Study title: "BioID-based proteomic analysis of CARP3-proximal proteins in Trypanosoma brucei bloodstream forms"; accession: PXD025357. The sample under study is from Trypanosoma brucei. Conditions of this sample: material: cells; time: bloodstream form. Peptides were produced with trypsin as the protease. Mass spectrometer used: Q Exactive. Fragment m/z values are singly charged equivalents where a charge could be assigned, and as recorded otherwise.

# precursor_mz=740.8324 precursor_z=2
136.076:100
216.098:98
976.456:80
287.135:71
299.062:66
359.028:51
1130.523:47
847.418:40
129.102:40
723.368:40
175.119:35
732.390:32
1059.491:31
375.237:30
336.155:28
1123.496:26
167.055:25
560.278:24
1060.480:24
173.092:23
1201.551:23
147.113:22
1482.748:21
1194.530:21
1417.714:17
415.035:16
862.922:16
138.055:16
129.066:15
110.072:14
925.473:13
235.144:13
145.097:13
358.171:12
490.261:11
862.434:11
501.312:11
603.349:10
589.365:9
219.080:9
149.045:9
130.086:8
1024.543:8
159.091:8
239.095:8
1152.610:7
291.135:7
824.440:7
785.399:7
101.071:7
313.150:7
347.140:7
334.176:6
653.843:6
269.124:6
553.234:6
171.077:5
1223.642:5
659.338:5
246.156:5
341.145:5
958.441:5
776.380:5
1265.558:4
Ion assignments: 175.119 y1 +R, 375.237 y3 +SL, 490.261 y4 +D, 603.349 y5 +L, 732.390 y6 +E, 847.418 y7 +D, 976.456 y8 +E, 1123.496 y9 +M[Oxidation], 1194.530 y10 +A, 1265.558 y11 +A, 216.098 b2 +TN, 287.135 b3 +A, 358.171 b4 +A, 958.441 y8-18, 1059.491 y9-64, 269.124 b3-18, 341.145 b4-17
Peptide call: TNAAM[Oxidation]EDELDSLR (prob. 0.99)
PTMs: oxidation on M5
Precursor mass error: -0.6 ppm
Cleavages seen: 10 of 12
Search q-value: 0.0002
Source protein: Antigenic protein, putative (Tb04.29M18.750, Q583I6)
Neutral mass: 1479.650 Da
Order taken from the database: T1-N2, S11-L12